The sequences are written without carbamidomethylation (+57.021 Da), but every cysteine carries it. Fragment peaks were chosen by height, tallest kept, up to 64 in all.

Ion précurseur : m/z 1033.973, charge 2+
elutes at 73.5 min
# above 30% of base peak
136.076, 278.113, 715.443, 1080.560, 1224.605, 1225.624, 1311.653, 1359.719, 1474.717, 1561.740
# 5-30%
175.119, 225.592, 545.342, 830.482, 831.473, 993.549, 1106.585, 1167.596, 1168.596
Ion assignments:
136.076  imm Y
175.119  y1
278.113  b2
545.342  y5
715.443  y7
830.482  y8
993.549  y9
1080.560  y10
1167.596  y11
1168.596  y11 iso1
1224.605  y12
1311.653  y13
1474.717  y14
1561.740  y15
Best candidate: YNNNSYSGSSYDGLGSLIR
Est. probability: 99%
PTMs: none
Molecular formula: C88H131N25O33
Share of listed intensity explained: 81%
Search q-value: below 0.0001

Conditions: Organism: Solanum lycopersicum. The sample: strain: Micro-Tom; material: stamens from 10 mm floral buds. The digest was prepared with trypsin. Acquired on Q Exactive.